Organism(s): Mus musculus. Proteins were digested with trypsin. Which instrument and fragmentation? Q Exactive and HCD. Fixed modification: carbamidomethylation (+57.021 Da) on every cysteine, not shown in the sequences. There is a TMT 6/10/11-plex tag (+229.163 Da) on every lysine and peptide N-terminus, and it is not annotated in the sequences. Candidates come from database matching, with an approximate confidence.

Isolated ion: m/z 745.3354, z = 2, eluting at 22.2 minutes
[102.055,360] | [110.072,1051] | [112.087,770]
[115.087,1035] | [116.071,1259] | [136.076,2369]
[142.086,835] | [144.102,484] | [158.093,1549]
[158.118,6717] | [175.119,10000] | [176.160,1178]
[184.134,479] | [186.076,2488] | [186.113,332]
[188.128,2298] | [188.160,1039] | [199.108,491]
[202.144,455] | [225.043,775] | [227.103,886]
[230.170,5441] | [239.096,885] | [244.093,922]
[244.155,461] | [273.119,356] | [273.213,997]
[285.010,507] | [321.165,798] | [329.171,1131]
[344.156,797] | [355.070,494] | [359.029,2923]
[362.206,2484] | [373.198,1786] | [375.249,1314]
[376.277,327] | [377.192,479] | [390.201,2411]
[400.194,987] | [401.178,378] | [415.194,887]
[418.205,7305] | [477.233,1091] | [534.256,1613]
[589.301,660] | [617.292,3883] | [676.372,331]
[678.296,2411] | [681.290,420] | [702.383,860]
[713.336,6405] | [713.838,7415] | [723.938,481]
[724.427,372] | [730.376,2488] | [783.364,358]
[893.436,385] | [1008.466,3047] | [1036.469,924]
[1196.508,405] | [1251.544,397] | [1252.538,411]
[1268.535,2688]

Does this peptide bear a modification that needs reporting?
Yes, record oxidation on M4.

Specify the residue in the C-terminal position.
The residue is arginine (R).

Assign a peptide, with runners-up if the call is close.
  CSGM[+15.9949]LYDQDR - 0.99

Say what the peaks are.
immonium R-NH3 112.09
immonium Y 136.08
y1-NH3+ 158.09
y1+ 175.12
intact tag 230.17
y2-NH3+ 273.12
a1+ 362.21
b1+ 390.20
y3-H2O+ 400.19
y3-NH3+ 401.18
y3+ 418.21
b2+ 477.23
b3+ 534.26
b4-CH4SO+ 617.29
b4+ 681.29
p-CH4SO++ 713.34
p-CH4SO++ iso1 713.84
b5-CH4SO+ 730.38
b6-CH4SO+ 893.44
b7-CH4SO+ 1008.47
y9-CH4SO+ 1036.47

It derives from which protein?
Cartilage intermediate layer protein 1 (Cilp, Q66K08), residues 1010 to 1019.

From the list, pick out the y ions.
y1 and y3.

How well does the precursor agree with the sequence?
The calculated m/z comes out at 745.3343, for an error of +1.5 ppm.